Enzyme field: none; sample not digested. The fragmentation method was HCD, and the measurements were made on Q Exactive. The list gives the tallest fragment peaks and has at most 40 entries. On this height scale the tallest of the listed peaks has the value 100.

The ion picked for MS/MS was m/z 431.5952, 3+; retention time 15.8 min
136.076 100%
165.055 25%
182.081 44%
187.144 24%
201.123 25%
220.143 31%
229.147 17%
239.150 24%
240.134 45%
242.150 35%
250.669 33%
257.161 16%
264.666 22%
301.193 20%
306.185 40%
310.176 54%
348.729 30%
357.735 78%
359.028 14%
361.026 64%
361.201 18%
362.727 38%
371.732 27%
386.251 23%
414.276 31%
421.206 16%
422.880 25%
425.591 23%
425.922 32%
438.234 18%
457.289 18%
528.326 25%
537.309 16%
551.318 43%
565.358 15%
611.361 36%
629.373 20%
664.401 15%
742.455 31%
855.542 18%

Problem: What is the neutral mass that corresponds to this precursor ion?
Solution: The value is 1291.764 Da, the product of (m/z − 1.00728) and 3.

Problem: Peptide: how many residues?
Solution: A total of 11 residues.

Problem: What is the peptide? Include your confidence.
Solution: {"RTKAATIIQKY": "99%"}

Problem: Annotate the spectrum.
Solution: Imm-Y at 136.076; y2 at 310.176; y1 at 182.081; y4 at 551.318; b6-H2O^2 at 306.185; b7-H2O^2 at 362.727; b6-H2O at 611.361; internal-IQ at 242.150; precursor-NH3^3 at 425.922; b4-H2O^2 at 220.143; b7 at 742.455; b7^2 at 371.732; b5 at 528.326; b3 at 386.251; precursor-H2O^3 at 425.591; b5^2 at 264.666; b6 at 629.373; b4 at 457.289; y3 at 438.234; b8 at 855.542; b4^2 at 229.147; y3-NH3 at 421.206; internal-QK at 257.161; y5 at 664.401